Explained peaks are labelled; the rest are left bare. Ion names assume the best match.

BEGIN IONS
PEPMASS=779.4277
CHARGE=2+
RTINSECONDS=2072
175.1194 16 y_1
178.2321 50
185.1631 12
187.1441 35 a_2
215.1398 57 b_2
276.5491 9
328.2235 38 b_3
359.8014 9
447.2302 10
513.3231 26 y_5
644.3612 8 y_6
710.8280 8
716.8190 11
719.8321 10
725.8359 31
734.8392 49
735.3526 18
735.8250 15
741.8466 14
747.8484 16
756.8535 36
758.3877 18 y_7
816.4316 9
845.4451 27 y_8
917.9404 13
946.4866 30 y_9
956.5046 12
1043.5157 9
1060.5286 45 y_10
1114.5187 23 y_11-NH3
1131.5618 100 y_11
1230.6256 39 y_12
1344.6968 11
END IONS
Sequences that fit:
  TLLVANTSNMPVAAR (99%)
PTMs: none; Molecular formula: C66H116N20O21S; Precursor mass error: +4.1 ppm; Bonds covered: 10 of 14; Precursor neutral mass: 1556.841 Da; Residues whose order the peaks leave open: T1-L2, P11-A14

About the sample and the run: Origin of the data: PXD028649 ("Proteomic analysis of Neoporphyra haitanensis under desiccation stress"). Origin (species): Pyropia haitanensis. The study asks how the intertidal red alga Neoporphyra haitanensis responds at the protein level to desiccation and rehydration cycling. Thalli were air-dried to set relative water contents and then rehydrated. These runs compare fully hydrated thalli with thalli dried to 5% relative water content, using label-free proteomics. Protease for the digest: trypsin. The peptide ions were fragmented by HCD; the mass spectrometer was Orbitrap Fusion Lumos.